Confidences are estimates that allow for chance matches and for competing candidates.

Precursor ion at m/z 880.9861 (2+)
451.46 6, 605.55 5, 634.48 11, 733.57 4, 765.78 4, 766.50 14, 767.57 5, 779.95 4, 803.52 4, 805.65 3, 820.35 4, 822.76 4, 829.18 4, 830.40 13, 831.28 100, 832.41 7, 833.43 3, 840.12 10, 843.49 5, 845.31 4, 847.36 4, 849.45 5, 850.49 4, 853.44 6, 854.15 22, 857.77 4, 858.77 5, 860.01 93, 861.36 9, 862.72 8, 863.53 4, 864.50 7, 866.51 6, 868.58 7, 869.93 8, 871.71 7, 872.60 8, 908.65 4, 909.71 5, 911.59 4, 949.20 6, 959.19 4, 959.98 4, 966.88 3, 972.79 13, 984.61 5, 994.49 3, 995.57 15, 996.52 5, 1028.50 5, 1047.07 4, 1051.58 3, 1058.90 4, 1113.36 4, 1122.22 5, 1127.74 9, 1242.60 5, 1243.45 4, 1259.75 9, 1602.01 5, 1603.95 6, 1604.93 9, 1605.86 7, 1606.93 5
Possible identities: {"(+304.21)-TIDVFDGNSGK(+304.21)": "90%"}
Molecular formula: C65[13C]14H127N15[15N]4O25
Error: -1.4 ppm
Matched intensity: 17%
Bonds covered: 5 of 10
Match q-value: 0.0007
From protein: DNA damage-binding protein 2 (DDB2, Q92466)
Observed mass: 1759.958 Da
Peak identities: 451.46 y1 | 766.50 y5 | 1028.50 y7 | 1127.74 y8 | 1242.60 y9 | 634.48 b3 | 733.57 b4 | 995.57 b6 | 864.50 y6-NH3 | 862.72 b5-H2O | 767.57 y5 isotope | 996.52 b6 isotope | 1243.45 y9 isotope

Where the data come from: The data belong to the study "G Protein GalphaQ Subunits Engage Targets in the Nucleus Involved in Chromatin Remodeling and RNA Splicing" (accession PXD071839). The sample is from Homo sapiens. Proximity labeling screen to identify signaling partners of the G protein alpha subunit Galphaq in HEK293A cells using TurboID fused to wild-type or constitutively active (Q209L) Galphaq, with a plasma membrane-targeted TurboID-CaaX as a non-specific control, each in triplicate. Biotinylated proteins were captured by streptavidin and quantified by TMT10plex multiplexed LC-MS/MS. Experimental condition: strain: HEK293A; material: cells; extract: streptavidin pulldown of biotinylated proteins; multiplexed conditions: Galphaq(Q209L)-TurboID, Galphaq(wild type)-TurboID, TurboID-CaaX control. The enzyme used for digestion was trypsin. The peptide ions were fragmented by CID; the mass spectrometer was Orbitrap Fusion. Fragment m/z values are accurate only to about 0.5.